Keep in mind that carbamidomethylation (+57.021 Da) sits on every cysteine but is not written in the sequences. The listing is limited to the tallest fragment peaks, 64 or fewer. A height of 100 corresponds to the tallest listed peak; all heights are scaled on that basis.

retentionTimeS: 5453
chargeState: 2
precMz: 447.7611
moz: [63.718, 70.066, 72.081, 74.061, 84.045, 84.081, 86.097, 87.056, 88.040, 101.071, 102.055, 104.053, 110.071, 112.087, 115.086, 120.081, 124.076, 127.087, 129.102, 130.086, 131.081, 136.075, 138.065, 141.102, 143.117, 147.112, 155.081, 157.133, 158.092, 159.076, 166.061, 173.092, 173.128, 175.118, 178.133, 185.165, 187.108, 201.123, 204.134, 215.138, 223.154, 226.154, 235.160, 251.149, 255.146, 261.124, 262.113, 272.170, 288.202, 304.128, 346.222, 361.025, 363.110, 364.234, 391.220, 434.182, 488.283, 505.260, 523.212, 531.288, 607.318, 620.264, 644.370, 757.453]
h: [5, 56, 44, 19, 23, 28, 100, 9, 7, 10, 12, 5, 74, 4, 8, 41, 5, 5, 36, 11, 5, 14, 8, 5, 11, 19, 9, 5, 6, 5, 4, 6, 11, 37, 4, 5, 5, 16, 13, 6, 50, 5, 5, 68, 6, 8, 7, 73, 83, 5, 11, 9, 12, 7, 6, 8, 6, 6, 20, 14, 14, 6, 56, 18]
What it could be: {"HLLENLR": "95%"}
Mods: none
Calculated monoisotopic mass: 893.5083 Da
Mass error: -0.7 ppm
Precursor neutral mass: 893.508 Da
Order taken from the database: E4-N5
Annotation:
84.045  immonium E-H2O
86.097  immonium L/I
87.056  immonium N
102.055  immonium E
110.071  immonium H
112.087  immonium R-NH3
158.092  y1-NH3
175.118  y1
223.154  a2
251.149  b2
288.202  y2
346.222  b3-H2O
364.234  b3
531.288  y4
607.318  b5
644.370  y5
757.453  y6

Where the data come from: Digestion: trypsin. Fragment spectra were generated by HCD and measured on Q Exactive.